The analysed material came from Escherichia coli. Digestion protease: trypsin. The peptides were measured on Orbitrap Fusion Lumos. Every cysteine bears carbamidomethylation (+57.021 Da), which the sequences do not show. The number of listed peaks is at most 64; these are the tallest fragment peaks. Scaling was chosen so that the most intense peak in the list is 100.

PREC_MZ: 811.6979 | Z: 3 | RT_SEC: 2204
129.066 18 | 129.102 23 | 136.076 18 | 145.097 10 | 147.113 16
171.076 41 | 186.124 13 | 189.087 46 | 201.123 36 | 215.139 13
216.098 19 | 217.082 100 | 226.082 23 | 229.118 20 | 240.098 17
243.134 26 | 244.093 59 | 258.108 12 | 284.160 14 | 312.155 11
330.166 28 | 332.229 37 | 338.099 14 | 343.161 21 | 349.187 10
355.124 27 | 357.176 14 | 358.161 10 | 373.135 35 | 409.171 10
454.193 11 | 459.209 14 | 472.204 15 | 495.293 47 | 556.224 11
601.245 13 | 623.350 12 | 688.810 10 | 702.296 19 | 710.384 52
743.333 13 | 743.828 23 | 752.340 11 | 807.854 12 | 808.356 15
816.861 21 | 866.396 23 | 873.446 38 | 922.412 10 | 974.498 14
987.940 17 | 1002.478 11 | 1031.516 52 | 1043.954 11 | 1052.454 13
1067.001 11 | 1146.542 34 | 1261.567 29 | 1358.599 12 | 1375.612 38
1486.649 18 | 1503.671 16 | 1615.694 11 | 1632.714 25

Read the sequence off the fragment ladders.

Precursor record: m/z 811.6979 | charge 3+ | neutral mass 2432.072 Da.

With water plus a proton (19.018) as the starting point, the y ladder from the C-terminus reads:
y1 147.113: +128.095 = K
y3 332.229: +185.116 = a gap that may be G + K (this step gives no order)
y4 495.293: +163.064 = Y
y5 623.350: +128.057 = Q
y6 710.384: +87.034 = S
y7 873.446: +163.062 = Y
y8 974.498: +101.052 = T
y9 1031.516: +57.018 = G
y10 1146.542: +115.026 = D
y11 1261.567: +115.025 = D
y12 1375.612: +114.045 = N
y13 1503.671: +128.059 = Q
y14 1632.714: +129.043 = E
What is left from the last y ion to MH+: 800.37 = a gap that this step does not resolve

b ions in order from the N-terminus, measured from a proton (1.007):
b2 217.082: +216.075 = a gap that may be D + T, or E + S (this step gives no order)
b3 330.166: +113.084 = L/I
b4 459.209: +129.043 = E
b6 702.296: +243.087 = a gap that may be D + Q, or E + N, or G + W (this step gives no order)

Between the cleavages of b 702.296 and y 1632.714, by the precursor mass: 99.08 = V

So far the sequence reads [216.075]LE[243.087]VEQNDDGTYSQY[185.116]K, with masses in place of the unread parts. I and L are not distinguished.

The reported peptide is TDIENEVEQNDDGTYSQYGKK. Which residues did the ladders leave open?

216.075 Da is TD, whose residues add up to 216.075.
243.087 Da is NE, whose residues add up to 243.086.
185.116 Da is GK, whose residues add up to 185.116.
The peptide's calculated mass is 2432.062 Da.

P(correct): 99%
Fragment annotation: y1-18 (129.102), imm(Y) (136.076), y1 (147.113), internal GK (186.124), a2 (189.087), internal DI-28 (201.123), internal IE-28 (215.139), internal SQ (216.098), b2 (217.082), internal EN-18 (226.082), internal DI (229.118), internal EQ-18 (240.098), internal IE (243.134), internal EN (244.093), internal EQ (258.108), b3-18 (312.155), b3 (330.166), y3 (332.229), internal NEV (343.161), internal YGK (349.187), internal ENE-18 (355.124), internal IEN (357.176), internal DIE (358.161), internal ENE (373.135), internal GTYS (409.171), b4 (459.209), internal DIEN (472.204), y4 (495.293), b5-17 (556.224), y5 (623.350), b6 (702.296), y6 (710.384), y13-18(2+) (743.333), y13-17(2+) (743.828), y13(2+) (752.340), y14-18(2+) (807.854), y14-18(2+) M+1 (808.356), y14(2+) (816.861), y15(2+) (866.396), y7 (873.446), y8 (974.498), y17(2+) (987.940), y9 (1031.516), y18-17(2+) (1043.954), y18(2+) (1052.454), y10 (1146.542), y11 (1261.567), y12 (1375.612), y13-17 (1486.649), y13 (1503.671), y14-17 (1615.694), y14 (1632.714)